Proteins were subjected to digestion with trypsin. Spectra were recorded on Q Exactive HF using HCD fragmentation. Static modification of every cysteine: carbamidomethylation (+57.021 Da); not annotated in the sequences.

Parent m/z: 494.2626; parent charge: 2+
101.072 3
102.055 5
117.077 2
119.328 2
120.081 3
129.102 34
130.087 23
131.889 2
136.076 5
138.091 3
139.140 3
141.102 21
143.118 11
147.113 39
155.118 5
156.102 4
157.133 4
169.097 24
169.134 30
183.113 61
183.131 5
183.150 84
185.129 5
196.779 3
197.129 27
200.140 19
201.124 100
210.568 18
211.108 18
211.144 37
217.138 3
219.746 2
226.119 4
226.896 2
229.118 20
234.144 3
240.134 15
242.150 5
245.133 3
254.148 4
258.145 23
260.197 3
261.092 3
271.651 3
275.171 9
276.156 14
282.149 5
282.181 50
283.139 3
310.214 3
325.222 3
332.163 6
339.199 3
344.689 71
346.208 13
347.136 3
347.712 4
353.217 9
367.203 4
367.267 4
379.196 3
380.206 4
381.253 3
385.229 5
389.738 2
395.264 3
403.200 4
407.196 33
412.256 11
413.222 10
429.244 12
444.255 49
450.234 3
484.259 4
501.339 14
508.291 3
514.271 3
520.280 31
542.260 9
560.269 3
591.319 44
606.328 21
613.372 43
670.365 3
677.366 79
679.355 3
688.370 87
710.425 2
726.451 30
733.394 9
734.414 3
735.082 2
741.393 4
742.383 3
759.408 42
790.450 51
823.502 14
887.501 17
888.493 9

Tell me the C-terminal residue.
Residue: lysine (K).

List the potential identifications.
  EVAPALMEK - 0.99

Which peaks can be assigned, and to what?
201.124: a2 | 688.370: y6 | 344.689: y6++ | 282.181: internal PAL | 591.319: y5 | 759.408: y7 | 147.113: y1 | 129.102: y1-H2O | 407.196: y3 | 520.280: y4 | 258.145: y2-H2O | 130.087: y1-NH3 | 229.118: b2 | 211.108: b2-H2O | 240.134: internal APA | 276.156: y2 | 413.222: internal PALM | 353.217: internal APAL | 282.149: b3-H2O | 102.055: a1 | 380.206: y7++ | 741.393: y7-H2O | 379.196: b4-H2O | 450.234: b5-H2O | 742.383: y7-NH3 | 670.365: y6-H2O
Probably co-isolated: VPLAIM(ox)AQK, 2+, precursor 493.79. Ions: 197.129: b2 | 275.171: y2 | 310.214: b3 | 346.208: y3 | 381.253: b4 | 606.328: y5 | 677.366: y6 | 790.450: y7 | 887.501: y8